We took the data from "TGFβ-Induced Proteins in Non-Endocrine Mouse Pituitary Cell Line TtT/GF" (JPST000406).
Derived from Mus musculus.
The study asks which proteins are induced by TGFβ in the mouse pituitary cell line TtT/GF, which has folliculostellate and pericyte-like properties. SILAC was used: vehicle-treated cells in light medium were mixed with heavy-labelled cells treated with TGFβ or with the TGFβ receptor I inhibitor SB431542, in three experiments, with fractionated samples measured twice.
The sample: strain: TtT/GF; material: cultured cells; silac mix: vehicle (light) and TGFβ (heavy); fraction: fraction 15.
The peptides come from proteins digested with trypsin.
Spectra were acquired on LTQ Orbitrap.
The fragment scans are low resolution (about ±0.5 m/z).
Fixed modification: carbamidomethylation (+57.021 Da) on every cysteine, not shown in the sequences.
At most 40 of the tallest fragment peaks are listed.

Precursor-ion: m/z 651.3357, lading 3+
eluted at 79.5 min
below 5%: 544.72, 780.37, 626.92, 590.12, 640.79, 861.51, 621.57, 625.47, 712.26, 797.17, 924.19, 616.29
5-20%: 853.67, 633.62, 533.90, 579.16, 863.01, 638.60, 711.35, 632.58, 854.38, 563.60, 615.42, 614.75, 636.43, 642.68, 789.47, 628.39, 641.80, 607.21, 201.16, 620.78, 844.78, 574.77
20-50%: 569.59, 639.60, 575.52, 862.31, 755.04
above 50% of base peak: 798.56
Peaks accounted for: [(615.42, "y5"), (533.90, "y9(2+)"), (755.04, "y13(2+)"), (798.56, "y14(2+)"), (862.31, "y15(2+)"), (575.52, "y15(3+)"), (853.67, "y15-18(2+)"), (201.16, "a2"), (711.35, "y12(2+) or y6-17"), (616.29, "y5 iso1")]
First choice: DLQSSNQLSNHISSLFR[Label:13C(6)] - strong, 90%
Monoisotopic mass: 1950.9855 Da | Error: -0.1 ppm | Backbone bonds with an ion: 5 of 16 | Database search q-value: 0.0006 | Precursor neutral mass: 1950.985 Da | Order not shown by the fragments: D1-L2, S5-L8, S9-I12, S13-R17